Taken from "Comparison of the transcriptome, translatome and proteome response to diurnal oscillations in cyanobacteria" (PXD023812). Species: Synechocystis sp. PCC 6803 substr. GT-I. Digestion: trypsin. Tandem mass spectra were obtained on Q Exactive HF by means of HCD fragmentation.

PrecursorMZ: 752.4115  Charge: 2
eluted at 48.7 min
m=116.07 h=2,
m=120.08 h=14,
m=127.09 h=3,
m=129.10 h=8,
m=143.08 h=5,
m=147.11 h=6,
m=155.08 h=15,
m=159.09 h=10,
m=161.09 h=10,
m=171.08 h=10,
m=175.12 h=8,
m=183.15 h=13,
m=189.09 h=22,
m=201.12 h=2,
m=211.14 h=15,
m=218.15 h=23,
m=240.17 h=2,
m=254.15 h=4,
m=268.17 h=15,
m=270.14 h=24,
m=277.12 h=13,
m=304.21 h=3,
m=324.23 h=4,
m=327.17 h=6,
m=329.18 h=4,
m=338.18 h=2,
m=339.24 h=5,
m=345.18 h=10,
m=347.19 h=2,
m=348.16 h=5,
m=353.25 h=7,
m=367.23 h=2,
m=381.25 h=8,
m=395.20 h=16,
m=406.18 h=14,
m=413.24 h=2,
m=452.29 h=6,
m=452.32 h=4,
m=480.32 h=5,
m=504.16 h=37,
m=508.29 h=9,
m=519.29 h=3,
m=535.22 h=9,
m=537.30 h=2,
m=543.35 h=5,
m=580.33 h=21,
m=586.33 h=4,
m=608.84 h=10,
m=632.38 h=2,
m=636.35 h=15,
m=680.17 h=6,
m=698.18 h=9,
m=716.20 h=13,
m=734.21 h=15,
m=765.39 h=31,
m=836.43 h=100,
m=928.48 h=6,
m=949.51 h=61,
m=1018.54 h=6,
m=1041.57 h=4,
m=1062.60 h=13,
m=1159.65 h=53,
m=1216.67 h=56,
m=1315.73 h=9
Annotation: int. GP-CO 127.09; int. GP 155.08; a2+ 161.09; b2-H2O+ 171.08; y1+ 175.12; int. PL-CO 183.15; b2+ 189.09; int. TV 201.12; int. PL 211.14; int. VGP 254.15; int. GPL 268.17; b3-H2O+ 270.14; int. PLL 324.23; b4-H2O+ 327.17; y2+ 338.18; b4+ 345.18; int. VGPL 367.23; int. GPLL 381.25; y3+ 395.20; y4+ 508.29; b6-H2O+ 537.30; y10++ 580.33; y11++ 608.84; y5+ 636.35; y6+ 765.39; y7+ 836.43; y8+ 949.51; y9+ 1062.60; y10+ 1159.65; y11+ 1216.67; y12+ 1315.73
Candidate: STVGPLLAEQLGYR - very high, 99%
Modified residues: none
Mass error: -0.6 ppm
Matched intensity: 69%
Backbone bonds with an ion: 12 of 13
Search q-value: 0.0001
Neutral mass: 1502.808 Da
Residues the ladder does not order: S1-T2